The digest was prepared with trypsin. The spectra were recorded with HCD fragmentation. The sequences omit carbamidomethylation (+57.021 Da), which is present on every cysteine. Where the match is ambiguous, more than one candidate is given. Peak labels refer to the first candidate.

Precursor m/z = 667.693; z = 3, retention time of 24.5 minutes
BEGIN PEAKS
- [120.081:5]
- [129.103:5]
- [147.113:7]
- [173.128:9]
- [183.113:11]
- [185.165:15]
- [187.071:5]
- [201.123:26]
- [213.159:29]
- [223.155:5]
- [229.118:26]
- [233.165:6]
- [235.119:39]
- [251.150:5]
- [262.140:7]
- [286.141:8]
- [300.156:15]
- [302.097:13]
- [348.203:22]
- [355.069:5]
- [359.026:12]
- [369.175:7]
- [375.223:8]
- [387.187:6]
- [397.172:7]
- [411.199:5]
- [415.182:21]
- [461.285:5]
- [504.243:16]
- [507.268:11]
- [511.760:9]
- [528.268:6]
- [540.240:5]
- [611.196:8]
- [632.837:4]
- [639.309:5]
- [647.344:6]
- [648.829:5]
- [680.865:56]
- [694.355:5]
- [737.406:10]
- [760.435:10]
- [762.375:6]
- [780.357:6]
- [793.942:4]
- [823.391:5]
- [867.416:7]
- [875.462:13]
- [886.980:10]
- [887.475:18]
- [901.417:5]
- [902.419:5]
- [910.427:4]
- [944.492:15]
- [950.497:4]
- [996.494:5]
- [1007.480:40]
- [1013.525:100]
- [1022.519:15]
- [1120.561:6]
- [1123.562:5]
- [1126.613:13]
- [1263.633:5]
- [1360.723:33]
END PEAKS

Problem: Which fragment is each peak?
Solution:
147.113,y1 +K
262.140,y2 +N(deam)
375.223,y3 +L
1013.525,y9
507.268,y9(2+)
1126.613,y10 +I
1360.723,y12 +PH
680.865,y12(2+)
737.406,y13(2+) +I
793.942,y14(2+) +I
886.980,y16(2+) +GE
944.492,y17(2+) +D
229.118,b2 +LD
286.141,b3 +G
415.182,b4 +E
528.268,b5 +I
875.462,b8 +IPH
129.103,y1-H2O
996.494,y9-NH3
397.172,b4-H2O
201.123,a2
387.187,a4
185.165,internal VL-CO
187.071,internal GE
213.159,internal VL
223.155,internal HI-CO
235.119,internal PH
251.150,internal HI
300.156,internal GEI
302.097,internal DGE
348.203,internal IPH
411.199,internal PANQ
461.285,internal IIPH
540.240,internal PANQE
639.309,internal PANQEV
887.475,y16(2+)+i

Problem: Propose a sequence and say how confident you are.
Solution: LDGEIIPHIPANQEVLN(deam)K
Match confidence: 0.98

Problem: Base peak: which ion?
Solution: The annotation at m/z 1013.525 is y9, which stands for the last 9 residues (PANQEVLNK), charge 1+.

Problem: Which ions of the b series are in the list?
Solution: b2, b3, b4, b5 and b8.